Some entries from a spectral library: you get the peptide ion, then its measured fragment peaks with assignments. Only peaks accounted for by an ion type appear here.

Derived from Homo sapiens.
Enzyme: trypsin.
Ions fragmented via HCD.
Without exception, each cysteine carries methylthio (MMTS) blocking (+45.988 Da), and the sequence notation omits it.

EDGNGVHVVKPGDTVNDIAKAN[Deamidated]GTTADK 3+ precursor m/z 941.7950
• 129.102=22 "y1-H2O"
• 147.112=20 "y1"
• 237.135=7 "int VH"
• 262.139=24 "y2"
• 333.175=12 "y3"
• 434.223=9 "y4"
• 456.133=6 "b5-NH3"
• 545.790=6 "y11^2+"
• 592.293=31 "y6"
• 660.325=6 "y13^2+"
• 707.318=18 "y7"
• 709.288=19 "b7"
• 752.872=7 "b15^2+"
• 760.376=10 "y15^2+"
• 778.356=34 "y8"
• 808.357=18 "b8"
• 858.406=7 "b17-H2O^2+"
• 858.896=14 "b17-NH3^2+"
• 860.441=18 "y26^3+"
• 867.406=25 "b17^2+"
• 867.905=30 "b17^2+ 13C"
• 885.923=6 "y18-H2O^2+"
• 889.410=7 "b9-H2O"
• 894.931=47 "y18^2+"
• 906.449=24 "y9"
• 907.431=32 "b9"
• 923.947=9 "b18^2+"
• 924.445=14 "b18^2+ 13C"
• 935.792=44 "precursor-H2O^3+"
• 936.123=100 "precursor-NH3^3+"
• 950.958=7 "b19-NH3^2+"
• 958.980=22 "y19^2+"
• 959.477=29 "y19^2+ 13C"
• 977.487=46 "y10"
• 1008.513=24 "y20^2+"
• 1035.520=14 "b10"
• 1058.047=12 "y21^2+"
• 1090.570=14 "y11"
• 1116.552=7 "b22^2+"
• 1126.576=26 "y22^2+"
• 1319.644=21 "y13"
• 1339.142=7 "b27^2+"
How sure: confident, 99%